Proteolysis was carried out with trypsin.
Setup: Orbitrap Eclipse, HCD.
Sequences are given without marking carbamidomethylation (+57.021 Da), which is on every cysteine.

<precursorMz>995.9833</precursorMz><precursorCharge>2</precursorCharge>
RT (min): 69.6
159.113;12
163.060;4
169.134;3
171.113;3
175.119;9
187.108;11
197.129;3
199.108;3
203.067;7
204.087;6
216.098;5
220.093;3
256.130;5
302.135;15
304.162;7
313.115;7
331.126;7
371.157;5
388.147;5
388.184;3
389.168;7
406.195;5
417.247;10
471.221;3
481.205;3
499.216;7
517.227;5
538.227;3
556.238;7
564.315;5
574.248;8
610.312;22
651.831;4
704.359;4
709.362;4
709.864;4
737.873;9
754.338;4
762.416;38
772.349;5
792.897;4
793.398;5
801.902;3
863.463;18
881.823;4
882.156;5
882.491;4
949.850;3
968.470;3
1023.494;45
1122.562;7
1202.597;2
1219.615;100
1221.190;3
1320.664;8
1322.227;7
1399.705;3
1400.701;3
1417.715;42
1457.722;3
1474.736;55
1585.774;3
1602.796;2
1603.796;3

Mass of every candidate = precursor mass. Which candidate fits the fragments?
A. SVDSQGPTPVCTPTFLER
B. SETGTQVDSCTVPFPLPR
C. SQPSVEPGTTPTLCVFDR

Pick A, SVDSQGPTPVCTPTFLER.

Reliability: 99%
Fragment matches: a2 (159.113) | internal PV-CO (169.134) | internal PT-CO (171.113) | y1 (175.119) | b2 (187.108) | internal PV (197.129) | internal PT (199.108) | internal DS (203.067) | internal SQ (216.098) | internal GPT (256.130) | b3 (302.135) | y2 (304.162) | internal DSQ-H2O (313.115) | internal DSQ (331.126) | b4-H2O (371.157) | internal DSQG (388.147) | b4 (389.168) | y3 (417.247) | b5-H2O (499.216) | b5 (517.227) | b6-H2O (556.238) | y4 (564.315) | b6 (574.248) | y10 2+ (610.312) | y11-H2O 2+ (651.831) | y12 2+ (709.362) | y12 2+ M+1 (709.864) | y13 2+ (737.873) | b8-H2O (754.338) | y6 (762.416) | b8 (772.349) | y14-H2O 2+ (792.897) | y14-H2O 2+ M+1 (793.398) | y14 2+ (801.902) | y7 (863.463) | b10 (968.470) | y8 (1023.494) | y9 (1122.562) | y10-NH3 (1202.597) | y10 (1219.615) | y11 (1320.664) | y12-H2O (1399.705) | y12-NH3 (1400.701) | y12 (1417.715) | y13-NH3 (1457.722) | y13 (1474.736) | y14-NH3 (1585.774) | y14 (1602.796) | y14 M+1 (1603.796)